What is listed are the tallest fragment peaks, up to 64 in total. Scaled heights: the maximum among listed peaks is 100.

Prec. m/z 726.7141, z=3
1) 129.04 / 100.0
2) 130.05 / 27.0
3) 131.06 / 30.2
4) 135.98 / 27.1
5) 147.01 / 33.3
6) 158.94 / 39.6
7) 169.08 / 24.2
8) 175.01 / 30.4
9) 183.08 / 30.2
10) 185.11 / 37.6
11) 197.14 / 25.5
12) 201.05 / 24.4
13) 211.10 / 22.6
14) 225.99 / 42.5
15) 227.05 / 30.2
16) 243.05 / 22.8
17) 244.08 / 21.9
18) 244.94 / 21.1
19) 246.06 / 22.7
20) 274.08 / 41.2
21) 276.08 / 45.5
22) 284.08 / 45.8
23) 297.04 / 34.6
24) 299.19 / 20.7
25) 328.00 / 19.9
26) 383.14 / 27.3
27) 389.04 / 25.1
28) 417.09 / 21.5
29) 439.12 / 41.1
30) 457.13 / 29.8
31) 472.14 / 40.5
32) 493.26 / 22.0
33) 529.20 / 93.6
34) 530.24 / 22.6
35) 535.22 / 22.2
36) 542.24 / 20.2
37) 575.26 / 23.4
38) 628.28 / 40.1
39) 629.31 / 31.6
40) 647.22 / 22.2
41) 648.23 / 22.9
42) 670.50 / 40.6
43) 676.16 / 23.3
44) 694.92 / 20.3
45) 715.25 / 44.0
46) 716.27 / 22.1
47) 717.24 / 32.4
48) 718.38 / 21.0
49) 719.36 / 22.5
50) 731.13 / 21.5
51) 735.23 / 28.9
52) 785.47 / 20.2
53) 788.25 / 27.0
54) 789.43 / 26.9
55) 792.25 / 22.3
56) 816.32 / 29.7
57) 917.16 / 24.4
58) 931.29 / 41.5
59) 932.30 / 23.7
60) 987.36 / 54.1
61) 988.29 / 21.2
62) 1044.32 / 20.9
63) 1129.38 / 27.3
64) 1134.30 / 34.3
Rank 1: FKYPQAPVIM(+15.99)GNTSVGPEVK
Confidence: 99%
Other contenders: none
Mods: oxidation on M10
Formula: C99H156N24O29S
Monoisotopic mass: 2177.1191 Da
Mass error: +0.6 ppm
Intensity explained: 41%
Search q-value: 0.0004
Taxon: Homo sapiens
Precursor neutral mass: 2177.120 Da
Order taken from the database: F1-K2, P4-A6, P7-V8, G11-N12, P17-E18
Marked peaks: {"147.01": "y1", "246.06": "y2", "472.14": "y4", "529.20": "y5", "628.28": "y6", "715.25": "y7", "816.32": "y8", "987.36": "y10", "1134.30": "y11", "276.08": "b2", "439.12": "b3", "735.23": "b6", "931.29": "b8", "129.04": "y1-H2O", "647.22": "b5-NH3", "717.24": "b6-H2O", "135.98": "Y immonium", "530.24": "y5 isotope", "716.27": "y7 isotope", "932.30": "b8 isotope", "988.29": "y10 isotope"}

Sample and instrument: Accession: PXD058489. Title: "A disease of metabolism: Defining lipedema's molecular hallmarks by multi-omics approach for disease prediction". Material from Homo sapiens was analysed. Conditions of this sample: run type: fraction series; material: subcutaneous adipose tissue; fraction: gel slice 1. The peptides result from digestion with trypsin. Tandem mass spectra were obtained on Orbitrap Fusion Lumos. Fragment m/z values are accurate only to about 0.5.